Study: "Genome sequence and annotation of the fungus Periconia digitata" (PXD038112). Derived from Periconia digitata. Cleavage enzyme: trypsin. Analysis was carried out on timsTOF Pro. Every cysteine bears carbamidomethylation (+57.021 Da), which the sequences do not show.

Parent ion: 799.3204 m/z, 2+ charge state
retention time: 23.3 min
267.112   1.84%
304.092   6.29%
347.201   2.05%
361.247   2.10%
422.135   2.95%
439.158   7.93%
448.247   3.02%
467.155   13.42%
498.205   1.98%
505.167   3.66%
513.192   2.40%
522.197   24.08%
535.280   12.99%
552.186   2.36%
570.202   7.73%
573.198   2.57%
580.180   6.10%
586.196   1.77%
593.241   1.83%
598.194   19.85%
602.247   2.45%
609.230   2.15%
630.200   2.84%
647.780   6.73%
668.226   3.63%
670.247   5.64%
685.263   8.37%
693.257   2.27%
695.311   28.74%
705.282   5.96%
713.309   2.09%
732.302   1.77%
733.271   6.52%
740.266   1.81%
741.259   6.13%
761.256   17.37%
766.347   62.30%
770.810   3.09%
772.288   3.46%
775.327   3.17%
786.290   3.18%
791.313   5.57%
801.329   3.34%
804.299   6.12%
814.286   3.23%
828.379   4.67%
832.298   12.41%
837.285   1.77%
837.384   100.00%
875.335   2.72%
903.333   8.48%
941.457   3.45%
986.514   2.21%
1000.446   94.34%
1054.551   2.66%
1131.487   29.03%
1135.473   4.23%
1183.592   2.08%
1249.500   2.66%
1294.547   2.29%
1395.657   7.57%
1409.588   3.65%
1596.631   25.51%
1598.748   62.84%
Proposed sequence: GMDYMYAACSTTAR
P(correct): 99%
Modified residues: only the fixed ones | Theoretical neutral mass: 1596.6371 Da | Mass error: -6.8 ppm | Share of listed intensity explained: 66% | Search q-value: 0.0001 | Observed mass: 1596.626 Da | Order taken from the database: T12-R14
Matched peaks: 304.092 -> b3, 347.201 -> y3, 448.247 -> y4, 467.155 -> b4, 535.280 -> y5, 570.202 -> a5, 573.198 -> int(DYMY), 580.180 -> b5-18, 598.194 -> b5, 647.780 -> y11^2+, 695.311 -> y6, 705.282 -> y12^2+, 761.256 -> b6, 766.347 -> y7, 770.810 -> y13^2+, 804.299 -> a7, 814.286 -> b7-18, 832.298 -> b7, 837.384 -> y8, 875.335 -> a8, 903.333 -> b8, 1000.446 -> y9, 1131.487 -> y10, 1294.547 -> y11, 1409.588 -> y12